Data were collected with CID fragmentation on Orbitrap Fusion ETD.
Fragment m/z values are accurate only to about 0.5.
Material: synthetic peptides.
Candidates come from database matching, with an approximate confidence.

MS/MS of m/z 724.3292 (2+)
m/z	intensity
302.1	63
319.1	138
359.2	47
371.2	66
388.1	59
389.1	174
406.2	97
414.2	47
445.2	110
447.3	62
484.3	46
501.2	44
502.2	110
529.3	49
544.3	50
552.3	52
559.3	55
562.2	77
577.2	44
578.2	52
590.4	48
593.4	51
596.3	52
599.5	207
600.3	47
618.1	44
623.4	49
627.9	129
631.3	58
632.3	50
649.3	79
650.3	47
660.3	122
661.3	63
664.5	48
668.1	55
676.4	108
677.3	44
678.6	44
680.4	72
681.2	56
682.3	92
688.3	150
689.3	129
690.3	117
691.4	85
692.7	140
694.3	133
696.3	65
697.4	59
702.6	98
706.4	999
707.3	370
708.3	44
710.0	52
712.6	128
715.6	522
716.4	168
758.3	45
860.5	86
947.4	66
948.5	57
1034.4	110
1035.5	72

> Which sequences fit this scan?
SYYSSGLQDGAGSR
Posterior probability: 99%

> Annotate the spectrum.
y3	319.1
y5	447.3
y6	562.2
y9	860.5
y10	947.4
y11	1034.4
y12++	599.5
b3	414.2
b4	501.2
b7	758.3
y3-NH3	302.1
y6-H2O	544.3
p-H2O++	715.6
y11 iso1	1035.5

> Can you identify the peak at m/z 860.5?
m/z 860.5, ion y9, the last 9 residues (GLQDGAGSR), charge 1+.

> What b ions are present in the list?
b3, b4 and b7.

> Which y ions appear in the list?
y3, y5, y6, y9, y10, y11 and y12.